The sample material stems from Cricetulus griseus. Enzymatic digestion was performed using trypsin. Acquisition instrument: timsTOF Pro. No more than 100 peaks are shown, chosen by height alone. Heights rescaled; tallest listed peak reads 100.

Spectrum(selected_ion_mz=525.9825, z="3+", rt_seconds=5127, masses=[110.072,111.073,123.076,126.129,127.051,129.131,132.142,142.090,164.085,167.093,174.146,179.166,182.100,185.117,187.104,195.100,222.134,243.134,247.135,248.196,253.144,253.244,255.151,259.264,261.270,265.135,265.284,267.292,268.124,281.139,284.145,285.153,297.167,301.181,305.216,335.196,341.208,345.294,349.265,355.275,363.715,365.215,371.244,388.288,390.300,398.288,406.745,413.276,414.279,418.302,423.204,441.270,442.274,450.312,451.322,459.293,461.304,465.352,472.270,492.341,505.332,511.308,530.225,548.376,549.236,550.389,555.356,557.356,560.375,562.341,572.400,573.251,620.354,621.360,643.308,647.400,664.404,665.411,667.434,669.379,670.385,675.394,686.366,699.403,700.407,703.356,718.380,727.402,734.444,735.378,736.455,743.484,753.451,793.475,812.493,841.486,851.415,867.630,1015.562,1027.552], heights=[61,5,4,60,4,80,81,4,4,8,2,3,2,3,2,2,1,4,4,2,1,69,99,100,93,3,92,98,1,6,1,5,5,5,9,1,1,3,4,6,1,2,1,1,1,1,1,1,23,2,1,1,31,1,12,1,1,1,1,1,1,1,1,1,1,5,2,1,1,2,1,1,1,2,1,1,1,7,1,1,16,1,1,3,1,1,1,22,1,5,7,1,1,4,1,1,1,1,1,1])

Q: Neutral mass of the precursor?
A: Using (m/z − 1.00728) × 3, the mass is 1574.926 Da.

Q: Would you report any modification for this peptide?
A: Yes. On the peptide: a TMTpro tag on the N-terminus and a TMTpro tag on K9.

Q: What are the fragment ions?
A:
y1	451.322
y2	550.389
y3	665.411
y4	736.455
b1	442.274
b2	555.356
b3	670.385
b4	727.402
y3-H2O	647.400
a1	414.279
H immonium	110.072
cleaved tag	305.216
reporter	126.129
reporter	129.131
reporter	132.142

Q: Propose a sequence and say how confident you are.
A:
1. (+304.21)-HLDGIADVK(+304.21) (secure)

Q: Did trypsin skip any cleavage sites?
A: None were missed.

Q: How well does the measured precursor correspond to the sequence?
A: The calculated m/z is 525.9832, so the error is -1.3 ppm.